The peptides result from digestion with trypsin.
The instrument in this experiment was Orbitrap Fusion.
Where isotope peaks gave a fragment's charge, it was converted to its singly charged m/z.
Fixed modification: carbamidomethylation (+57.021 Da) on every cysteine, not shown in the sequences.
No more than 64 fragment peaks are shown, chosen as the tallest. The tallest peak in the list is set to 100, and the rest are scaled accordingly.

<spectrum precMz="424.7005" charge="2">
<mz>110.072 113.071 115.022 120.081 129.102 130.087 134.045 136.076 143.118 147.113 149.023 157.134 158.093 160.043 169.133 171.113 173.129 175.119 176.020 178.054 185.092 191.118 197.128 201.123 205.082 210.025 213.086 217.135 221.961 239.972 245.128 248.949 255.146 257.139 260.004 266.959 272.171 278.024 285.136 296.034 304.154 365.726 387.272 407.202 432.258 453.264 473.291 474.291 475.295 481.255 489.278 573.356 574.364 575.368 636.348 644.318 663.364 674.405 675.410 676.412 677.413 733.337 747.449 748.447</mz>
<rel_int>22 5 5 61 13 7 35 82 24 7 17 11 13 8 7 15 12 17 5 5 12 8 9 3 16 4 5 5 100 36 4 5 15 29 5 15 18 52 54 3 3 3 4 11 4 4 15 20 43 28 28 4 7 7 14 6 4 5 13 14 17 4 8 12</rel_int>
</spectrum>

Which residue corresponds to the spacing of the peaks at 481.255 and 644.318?
A gap of 163.063 fits tyrosine (Y), residue mass 163.063.

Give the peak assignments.
y1 +D: 134.045
y2 +A: 205.082
b2 +HF: 285.136
b4 +PV: 481.255
b5 +Y: 644.318
a2: 257.139
a4: 453.264
imm H: 110.072
imm F: 120.081
imm Y: 136.076

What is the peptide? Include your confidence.
HFPVYAD [0.85]

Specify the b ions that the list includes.
b2, b4 and b5.

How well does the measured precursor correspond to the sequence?
m/z (calc) = 424.7005; error = 0.0 ppm.

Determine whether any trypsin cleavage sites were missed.
Zero.

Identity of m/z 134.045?
Peak at m/z 134.045, assigned y1: the last residue (D), charge 1+.